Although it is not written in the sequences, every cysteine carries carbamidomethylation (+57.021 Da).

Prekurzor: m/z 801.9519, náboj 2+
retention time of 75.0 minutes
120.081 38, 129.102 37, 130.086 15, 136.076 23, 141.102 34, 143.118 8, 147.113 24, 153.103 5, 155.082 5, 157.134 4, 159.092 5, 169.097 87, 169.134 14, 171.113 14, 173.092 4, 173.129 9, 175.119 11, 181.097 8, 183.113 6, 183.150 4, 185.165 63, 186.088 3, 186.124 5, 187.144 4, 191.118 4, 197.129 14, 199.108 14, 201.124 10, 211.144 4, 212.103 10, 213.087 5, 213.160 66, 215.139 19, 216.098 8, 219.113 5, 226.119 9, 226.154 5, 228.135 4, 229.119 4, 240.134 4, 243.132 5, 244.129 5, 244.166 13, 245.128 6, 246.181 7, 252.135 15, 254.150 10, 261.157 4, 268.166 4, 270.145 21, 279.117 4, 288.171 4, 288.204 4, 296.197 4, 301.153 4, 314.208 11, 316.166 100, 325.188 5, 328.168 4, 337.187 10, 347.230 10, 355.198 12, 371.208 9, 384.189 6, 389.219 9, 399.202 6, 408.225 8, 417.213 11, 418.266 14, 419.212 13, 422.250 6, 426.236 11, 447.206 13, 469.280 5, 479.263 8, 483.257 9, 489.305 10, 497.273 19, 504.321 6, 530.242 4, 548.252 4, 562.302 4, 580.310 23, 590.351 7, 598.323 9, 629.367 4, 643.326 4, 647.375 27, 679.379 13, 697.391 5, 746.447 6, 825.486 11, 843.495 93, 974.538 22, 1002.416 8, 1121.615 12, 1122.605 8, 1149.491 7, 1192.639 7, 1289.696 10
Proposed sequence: VLTPAFMPVGTAATVK 99%
Formula: C74H123N17O20S; Bond coverage: 14 of 15; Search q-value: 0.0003; Order not fixed by the main ion series: V1-L2
Assignments:
120.081 → immonium F
129.102 → y1-H2O
130.086 → y1-NH3
147.113 → y1
185.165 → a2
213.160 → b2
226.119 → int. TAA-H2O
244.129 → int. TAA
246.181 → y2
252.135 → int. TPA-H2O
254.150 → int. PVG
270.145 → int. TPA
296.197 → b3-H2O
301.153 → int. GTAA
314.208 → b3
316.166 → int. PAF
328.168 → int. MPV
347.230 → y3
355.198 → int. PVGT
417.213 → int. TPAF
418.266 → y4
422.250 → y9^2
426.236 → int. PVGTA
447.206 → int. PAFM
479.263 → y10-NH3^2
489.305 → y5
497.273 → int. PVGTAA
590.351 → y6
629.367 → b6
643.326 → int. PAFMPV
647.375 → y7
746.447 → y8
825.486 → y9-H2O
843.495 → y9
974.538 → y10
1121.615 → y11
1192.639 → y12
1289.696 → y13

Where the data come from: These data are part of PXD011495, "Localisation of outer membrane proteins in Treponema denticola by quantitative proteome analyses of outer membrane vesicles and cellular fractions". Source organism: Treponema denticola ATCC 35405. Recorded for this sample: strain: ATCC 35405. Digestion: trypsin. Fragmentation by HCD; spectra measured on Q Exactive.